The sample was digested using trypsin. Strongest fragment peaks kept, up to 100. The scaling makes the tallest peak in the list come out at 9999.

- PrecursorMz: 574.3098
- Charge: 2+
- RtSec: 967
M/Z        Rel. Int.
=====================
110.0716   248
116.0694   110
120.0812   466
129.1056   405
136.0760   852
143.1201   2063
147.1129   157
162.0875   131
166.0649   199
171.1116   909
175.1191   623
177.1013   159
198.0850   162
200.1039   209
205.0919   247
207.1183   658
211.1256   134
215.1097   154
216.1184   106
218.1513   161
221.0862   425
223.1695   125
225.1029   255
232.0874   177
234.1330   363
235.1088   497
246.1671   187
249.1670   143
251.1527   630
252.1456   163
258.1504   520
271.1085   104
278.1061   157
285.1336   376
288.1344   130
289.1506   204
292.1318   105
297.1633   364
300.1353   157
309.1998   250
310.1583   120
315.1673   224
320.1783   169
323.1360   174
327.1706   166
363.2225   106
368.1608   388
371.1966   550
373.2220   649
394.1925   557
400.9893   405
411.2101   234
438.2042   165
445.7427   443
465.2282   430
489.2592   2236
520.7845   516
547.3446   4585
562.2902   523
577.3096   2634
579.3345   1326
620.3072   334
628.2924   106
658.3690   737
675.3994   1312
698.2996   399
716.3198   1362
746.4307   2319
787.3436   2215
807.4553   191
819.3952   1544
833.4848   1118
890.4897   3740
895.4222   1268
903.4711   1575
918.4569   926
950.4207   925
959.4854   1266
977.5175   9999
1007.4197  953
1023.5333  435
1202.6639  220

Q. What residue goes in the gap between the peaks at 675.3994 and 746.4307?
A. The interval measures 71.0313 and matches alanine (A), residue mass 71.0371.

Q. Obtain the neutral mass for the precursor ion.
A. 1146.605 Da, found by subtracting 1.00728 from the m/z and multiplying the difference by 2.

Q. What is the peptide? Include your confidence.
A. GISGSAQPFKR (prob. 0.99)

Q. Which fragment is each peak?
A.
977.5175 → y9+
547.3446 → y4+
890.4897 → y8+
746.4307 → y6+
489.2592 → y9++
143.1201 → a2+
675.3994 → y5+
959.4854 → y9-H2O+
833.4848 → y7+
171.1116 → b2+
658.3690 → y5-NH3+
373.2220 → internal PFK
175.1191 → y1+
258.1504 → b3+
120.0812 → imm. F
445.7427 → y8++
297.1633 → b4-H2O+
315.1673 → b4+
200.1039 → internal AQ

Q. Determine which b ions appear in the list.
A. b2, b3 and b4.

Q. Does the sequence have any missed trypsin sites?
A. missed=1; after K10.

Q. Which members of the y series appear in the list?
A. y1, y4, y5, y6, y7, y8 and y9.